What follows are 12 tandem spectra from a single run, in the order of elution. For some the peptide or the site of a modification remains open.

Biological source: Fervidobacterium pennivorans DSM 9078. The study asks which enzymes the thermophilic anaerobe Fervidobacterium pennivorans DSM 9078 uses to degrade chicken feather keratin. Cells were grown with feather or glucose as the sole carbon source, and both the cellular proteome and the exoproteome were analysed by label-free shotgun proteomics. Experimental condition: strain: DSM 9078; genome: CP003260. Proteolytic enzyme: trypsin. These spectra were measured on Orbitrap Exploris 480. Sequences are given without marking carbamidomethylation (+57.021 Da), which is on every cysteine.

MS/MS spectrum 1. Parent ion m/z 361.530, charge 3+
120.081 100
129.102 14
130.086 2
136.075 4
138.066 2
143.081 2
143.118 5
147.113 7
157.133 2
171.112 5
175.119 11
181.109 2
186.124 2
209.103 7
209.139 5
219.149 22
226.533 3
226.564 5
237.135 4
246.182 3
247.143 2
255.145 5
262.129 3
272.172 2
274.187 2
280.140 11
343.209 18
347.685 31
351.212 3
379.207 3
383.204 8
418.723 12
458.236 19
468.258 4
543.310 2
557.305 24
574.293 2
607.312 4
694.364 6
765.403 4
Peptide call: FVAAHVDAPR
Probability: 0.99
PTMs: none
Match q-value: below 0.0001
Protein match: M18 family aminopeptidase (Ferpe_0782, H9UBK6)
Observed mass: 1081.568 Da
Fragment matches: 120.081 Imm-F, 347.685 y6++, 557.305 y5, 219.149 a2, 458.236 y4, 343.209 y3, 418.723 y8++, 280.140 int AAH, 175.119 y1, 383.204 y7++, 209.103 int AH, 694.364 y6, 209.139 int HV-CO, 255.145 y2-NH3, 171.112 int VA, 143.118 int VA-CO, 765.403 y7, 468.258 y9++, 237.135 int HV, 379.207 int VAAH, 247.143 b2, 181.109 int AH-CO, 272.172 y2, 143.081 int AA

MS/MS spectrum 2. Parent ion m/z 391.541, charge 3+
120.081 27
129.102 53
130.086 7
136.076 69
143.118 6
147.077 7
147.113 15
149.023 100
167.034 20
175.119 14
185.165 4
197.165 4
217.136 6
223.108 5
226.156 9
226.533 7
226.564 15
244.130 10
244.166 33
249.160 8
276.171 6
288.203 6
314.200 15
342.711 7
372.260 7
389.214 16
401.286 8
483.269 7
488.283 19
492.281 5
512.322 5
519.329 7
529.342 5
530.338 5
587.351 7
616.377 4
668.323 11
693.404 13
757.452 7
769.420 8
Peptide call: M[Oxidation]SHITVVVRD
Probability: 0.60
Close rivals: something unlisted, 0.40
Observed mass: 1171.601 Da
Fragment matches: 488.283 y4, 389.214 y3, 587.351 y5

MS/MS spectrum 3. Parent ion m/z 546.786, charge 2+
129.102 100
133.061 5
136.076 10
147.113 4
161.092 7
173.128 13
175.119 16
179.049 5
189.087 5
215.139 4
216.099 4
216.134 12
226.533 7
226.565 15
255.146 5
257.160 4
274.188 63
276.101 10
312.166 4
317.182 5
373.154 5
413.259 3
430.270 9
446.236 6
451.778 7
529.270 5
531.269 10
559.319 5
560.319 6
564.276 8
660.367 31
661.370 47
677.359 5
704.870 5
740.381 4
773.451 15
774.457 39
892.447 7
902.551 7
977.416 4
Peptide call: SLSQLTSSNR
Probability: 0.60
Close rivals: something unlisted, 0.40
Observed mass: 1091.557 Da
Fragment matches: 175.119 y1, 173.128 a2, 564.276 y5, 892.447 y8, 677.359 y6

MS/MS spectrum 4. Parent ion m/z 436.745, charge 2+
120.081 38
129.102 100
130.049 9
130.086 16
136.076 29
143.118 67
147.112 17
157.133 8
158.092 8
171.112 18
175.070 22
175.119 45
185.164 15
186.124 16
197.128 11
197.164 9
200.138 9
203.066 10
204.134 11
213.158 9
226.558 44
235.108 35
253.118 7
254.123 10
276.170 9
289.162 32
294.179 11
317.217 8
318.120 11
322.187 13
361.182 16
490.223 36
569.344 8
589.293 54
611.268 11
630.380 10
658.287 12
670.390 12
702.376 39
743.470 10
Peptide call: GIIVEGER
Probability: 0.99
PTMs: none
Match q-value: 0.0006
Protein match: ATP-dependent zinc metalloprotease FtsH (ftsH, H9UAJ7)
Observed mass: 871.475 Da
Fragment matches: 143.118 a2, 589.293 y5, 175.119 y1, 702.376 y6, 490.223 y4, 171.112 b2, 361.182 y3, 158.092 y1-NH3

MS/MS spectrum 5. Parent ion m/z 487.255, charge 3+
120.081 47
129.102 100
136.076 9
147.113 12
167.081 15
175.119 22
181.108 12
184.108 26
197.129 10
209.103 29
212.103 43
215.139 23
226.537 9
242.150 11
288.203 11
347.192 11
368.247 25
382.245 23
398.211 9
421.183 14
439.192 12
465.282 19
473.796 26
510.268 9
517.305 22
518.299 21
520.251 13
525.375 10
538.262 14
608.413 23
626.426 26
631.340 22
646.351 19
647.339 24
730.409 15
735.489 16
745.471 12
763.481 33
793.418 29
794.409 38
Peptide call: HAETVKFETQ[Deamidated]LR
Probability: 0.90
PTMs: deamidation on Q10
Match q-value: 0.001
Protein match: Uncharacterized protein (Ferpe_1343, H9UD27)
Observed mass: 1458.743 Da
Fragment matches: 120.081 Imm-F, 794.409 y6, 209.103 b2, 647.339 y5, 175.119 y1, 518.299 y4, 421.183 b4-H2O, 538.262 b5, 520.251 b5-H2O, 439.192 b4, 181.108 a2, 288.203 y2, 510.268 a5, 398.211 b7-H2O++

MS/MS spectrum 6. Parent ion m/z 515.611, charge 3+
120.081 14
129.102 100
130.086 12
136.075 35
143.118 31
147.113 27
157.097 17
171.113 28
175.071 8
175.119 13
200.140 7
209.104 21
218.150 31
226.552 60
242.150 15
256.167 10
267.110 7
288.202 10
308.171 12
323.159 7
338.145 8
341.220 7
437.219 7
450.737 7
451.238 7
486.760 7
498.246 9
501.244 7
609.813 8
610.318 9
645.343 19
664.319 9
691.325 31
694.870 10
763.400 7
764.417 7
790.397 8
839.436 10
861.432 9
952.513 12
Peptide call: GVVAHEIGHAIQDAK
Probability: 0.99
PTMs: none
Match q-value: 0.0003
Protein match: Zn-dependent protease (Ferpe_1612, H9UDS8)
Observed mass: 1543.811 Da
Fragment matches: 129.102 a2, 143.118 int VA-CO, 218.150 y2, 171.113 int VA, 147.113 y1, 209.104 int AH, 157.097 b2, 242.150 int IQ, 130.086 y1-NH3, 308.171 int VAH, 952.513 y9, 839.436 y8, 256.167 b3, 694.870 y13++, 610.318 y11++ isotope, 609.813 y11++, 338.145 int AHE, 200.140 y2-H2O, 451.238 b9++ isotope, 267.110 int HE, 763.400 b8, 450.737 b9++

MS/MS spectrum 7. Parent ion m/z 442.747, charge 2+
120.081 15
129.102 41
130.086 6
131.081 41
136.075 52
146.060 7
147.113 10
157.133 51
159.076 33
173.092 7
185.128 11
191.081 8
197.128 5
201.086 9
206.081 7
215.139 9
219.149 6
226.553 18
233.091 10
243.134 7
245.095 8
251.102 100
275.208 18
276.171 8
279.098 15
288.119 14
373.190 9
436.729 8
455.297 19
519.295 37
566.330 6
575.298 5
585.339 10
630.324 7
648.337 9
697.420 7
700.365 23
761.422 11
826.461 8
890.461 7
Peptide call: ALDYFKK
Probability: 0.55
Close rivals: something unlisted, 0.45
Observed mass: 883.479 Da
Fragment matches: 136.075 Imm-Y, 157.133 a2, 129.102 y1-H2O, 700.365 y5, 275.208 y2, 120.081 Imm-F, 185.128 b2, 585.339 y4, 147.113 y1, 130.086 y1-NH3

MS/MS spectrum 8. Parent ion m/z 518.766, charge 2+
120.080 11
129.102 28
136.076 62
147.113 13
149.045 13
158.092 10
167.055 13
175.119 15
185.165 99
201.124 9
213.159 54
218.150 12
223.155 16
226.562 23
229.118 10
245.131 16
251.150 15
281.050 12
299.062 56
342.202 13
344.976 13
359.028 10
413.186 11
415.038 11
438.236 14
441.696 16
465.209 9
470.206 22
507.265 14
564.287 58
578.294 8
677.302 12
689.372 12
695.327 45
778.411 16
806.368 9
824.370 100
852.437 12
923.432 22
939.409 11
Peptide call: IVEMGGAGRF
Probability: 0.99
PTMs: none
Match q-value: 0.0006
Protein match: DUF3798 domain-containing protein (Ferpe_1690, H9UE05)
Observed mass: 1035.517 Da
Fragment matches: 824.370 y8, 185.165 a2, 564.287 y6, 213.159 b2, 695.327 y7, 923.432 y9, 507.265 y5, 342.202 b3, 120.080 Imm-F, 229.118 int VE, 806.368 y8-H2O, 201.124 int VE-CO

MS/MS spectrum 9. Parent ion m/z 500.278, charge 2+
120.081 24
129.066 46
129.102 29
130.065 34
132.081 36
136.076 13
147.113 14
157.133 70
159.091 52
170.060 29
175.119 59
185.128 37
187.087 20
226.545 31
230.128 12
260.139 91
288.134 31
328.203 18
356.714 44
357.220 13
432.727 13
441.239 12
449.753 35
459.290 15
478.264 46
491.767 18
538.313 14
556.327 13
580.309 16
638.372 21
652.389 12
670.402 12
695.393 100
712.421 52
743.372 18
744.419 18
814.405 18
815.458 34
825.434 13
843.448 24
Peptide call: TWGPNLRR
Probability: 0.98
PTMs: none
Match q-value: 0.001
Protein match: Amino acid/amide ABC transporter substrate-binding protein, HAAT family (Ferpe_0633, H9UB69)
Observed mass: 998.541 Da
Fragment matches: 695.393 y6-NH3, 260.139 a2, 175.119 y1, 159.091 Imm-W, 712.421 y6, 356.714 y6++, 449.753 y7++, 288.134 b2, 638.372 y5-NH3, 328.203 y5++, 491.767 precursor-NH3++, 825.434 b7, 441.239 y7-NH3++

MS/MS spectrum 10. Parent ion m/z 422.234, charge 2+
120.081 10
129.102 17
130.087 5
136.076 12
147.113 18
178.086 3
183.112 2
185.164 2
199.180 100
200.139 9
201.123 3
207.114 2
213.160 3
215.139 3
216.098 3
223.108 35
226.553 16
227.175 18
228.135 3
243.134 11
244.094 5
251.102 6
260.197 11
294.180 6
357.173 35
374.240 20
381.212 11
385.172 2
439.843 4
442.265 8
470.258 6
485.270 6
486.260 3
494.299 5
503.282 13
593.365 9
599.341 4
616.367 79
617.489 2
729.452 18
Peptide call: SYVISFK
Probability: 0.85
Close rivals: something unlisted, 0.15
PTMs: none
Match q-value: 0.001
Protein match: Beta-glucanase/beta-glucan synthetase (Ferpe_0450, H9UAP7)
Observed mass: 842.453 Da
Fragment matches: 223.108 a2, 147.113 y1, 129.102 y1-H2O, 136.076 Imm-Y, 381.212 y3, 120.081 Imm-F, 593.365 y5, 294.180 y2, 251.102 b2, 494.299 y4, 130.087 y1-NH3

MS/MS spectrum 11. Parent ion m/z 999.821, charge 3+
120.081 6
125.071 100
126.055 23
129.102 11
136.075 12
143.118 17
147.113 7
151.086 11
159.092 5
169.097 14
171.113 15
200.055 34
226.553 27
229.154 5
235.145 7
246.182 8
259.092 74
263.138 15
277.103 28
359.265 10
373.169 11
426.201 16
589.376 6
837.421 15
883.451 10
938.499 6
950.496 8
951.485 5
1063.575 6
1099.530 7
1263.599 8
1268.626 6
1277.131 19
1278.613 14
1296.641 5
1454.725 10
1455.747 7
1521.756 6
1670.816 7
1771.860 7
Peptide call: AVSDVSGGLYNENGLDIDDLIAYRDANK
Probability: 0.90
PTMs: none
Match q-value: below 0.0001
Protein match: Glutamate dehydrogenase (Ferpe_1357, H9UD41)
Observed mass: 2996.441 Da
Fragment matches: 143.118 a2, 837.421 y7, 171.113 b2, 136.075 Imm-Y, 373.169 b4, 129.102 y1-H2O, 1454.725 y27-H2O++, 950.496 y8, 1263.599 y23++, 147.113 y1, 1521.756 y13, 1063.575 y9

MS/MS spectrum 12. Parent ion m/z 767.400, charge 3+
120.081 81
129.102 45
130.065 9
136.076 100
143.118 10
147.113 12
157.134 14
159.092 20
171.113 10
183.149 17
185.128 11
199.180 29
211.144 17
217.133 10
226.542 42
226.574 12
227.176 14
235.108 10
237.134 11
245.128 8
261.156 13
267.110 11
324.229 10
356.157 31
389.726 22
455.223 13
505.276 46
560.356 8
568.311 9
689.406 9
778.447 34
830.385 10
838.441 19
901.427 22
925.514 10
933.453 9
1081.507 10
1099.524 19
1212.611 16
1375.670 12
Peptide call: ILDYGMHAPTIYFPLIVHEA
Probability: 0.99
PTMs: none
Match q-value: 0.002
Protein match: Probable glycine dehydrogenase (decarboxylating) subunit 2 (gcvPB, H9UCE6)
Observed mass: 2299.178 Da
Fragment matches: 136.076 Imm-Y, 120.081 Imm-F, 778.447 y7, 356.157 y3, 199.180 a2, 389.726 y7++, 901.427 b8, 1099.524 b10, 211.144 int PL, 183.149 int PL-CO, 1212.611 b11, 227.176 b2, 455.223 y4, 1375.670 b12, 267.110 int HE, 237.134 int VH, 1081.507 b10-H2O, 925.514 y8, 217.133 int FP-CO, 830.385 b7, 324.229 int PLI, 568.311 y5, 560.356 int PLIVH, 245.128 int FP